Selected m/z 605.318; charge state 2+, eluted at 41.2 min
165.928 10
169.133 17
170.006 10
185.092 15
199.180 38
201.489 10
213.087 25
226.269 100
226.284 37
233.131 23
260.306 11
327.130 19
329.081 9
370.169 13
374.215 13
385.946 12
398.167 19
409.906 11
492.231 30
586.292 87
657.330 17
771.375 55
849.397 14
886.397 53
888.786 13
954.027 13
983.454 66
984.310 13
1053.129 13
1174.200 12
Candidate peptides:
- LLPDNAPDAQR (probable)
Monoisotopic mass: 1208.6149 Da
Share of listed intensity explained: 56%
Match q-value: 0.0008
Protein match: Peptidase M48 domain-containing protein (CHLRE_06g306650v5, A0A2K3DRD8)
Location: 268-278
Organism: Chlamydomonas reinhardtii
Precursor neutral mass: 1208.621 Da
Order taken from the database: P7-D8, A9-R11
Annotation:
165.928 10 ?
169.133 17 ?
170.006 10 ?
185.092 15 PD-CO internal
199.180 38 a2
201.489 10 ?
213.087 25 PD internal
226.269 100 ?
226.284 37 ?
233.131 23 ?
260.306 11 ?
327.130 19 PDN internal
329.081 9 ?
370.169 13 ?
374.215 13 y3
385.946 12 ?
398.167 19 PDNA internal
409.906 11 ?
492.231 30 y9 2+
586.292 87 y5
657.330 17 y6
771.375 55 y7
849.397 14 ?
886.397 53 y8
888.786 13 ?
954.027 13 ?
983.454 66 y9
984.310 13 ?
1053.129 13 ?
1174.200 12 ?

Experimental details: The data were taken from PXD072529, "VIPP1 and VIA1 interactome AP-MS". The study's record names Synechocystis sp. PCC 6803 and Chlamydomonas reinhardtii. The sample: extract: co-immunoprecipitation eluate, in-gel trypsin digest. enzyme=trypsin. The spectra were recorded with HCD fragmentation.